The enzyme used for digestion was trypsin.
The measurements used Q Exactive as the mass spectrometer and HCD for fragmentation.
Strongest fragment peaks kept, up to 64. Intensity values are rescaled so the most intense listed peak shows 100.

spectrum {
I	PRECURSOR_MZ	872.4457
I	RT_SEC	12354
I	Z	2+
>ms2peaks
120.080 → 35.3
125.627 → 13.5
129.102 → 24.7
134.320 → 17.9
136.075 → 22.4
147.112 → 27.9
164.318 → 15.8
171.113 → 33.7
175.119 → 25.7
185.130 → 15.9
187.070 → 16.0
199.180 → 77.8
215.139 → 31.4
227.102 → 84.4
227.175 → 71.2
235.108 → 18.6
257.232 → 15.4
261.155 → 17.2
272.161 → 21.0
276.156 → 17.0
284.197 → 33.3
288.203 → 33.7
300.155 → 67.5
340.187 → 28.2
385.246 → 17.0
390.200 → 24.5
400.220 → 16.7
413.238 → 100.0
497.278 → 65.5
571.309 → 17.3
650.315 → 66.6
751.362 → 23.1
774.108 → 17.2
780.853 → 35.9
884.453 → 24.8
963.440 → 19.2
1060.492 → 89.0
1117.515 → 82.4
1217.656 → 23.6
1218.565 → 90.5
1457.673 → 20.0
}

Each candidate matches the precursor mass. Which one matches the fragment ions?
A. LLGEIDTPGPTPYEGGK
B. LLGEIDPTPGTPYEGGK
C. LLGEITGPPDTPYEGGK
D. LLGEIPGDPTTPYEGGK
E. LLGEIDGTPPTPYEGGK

The answer is LLGEITGPPDTPYEGGK, option C. Matched b and y ions: 9 for A, 9 for B, 12 for C, 9 for D and 9 for E.

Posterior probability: 99%
Assignments:
413.238	b4
1218.565	y12
1060.492	y10
1117.515	y11
199.180	a2
227.175	b2
300.155	int(LGE)
650.315	y6
171.113	int(LG)
284.197	b3
215.139	int(IT)
147.112	y1
129.102	y1-H2O
390.200	y4
751.362	y7
136.075	imm(Y)
272.161	int(ITG)
963.440	y9
261.155	y3
385.246	a4
187.070	int(GE)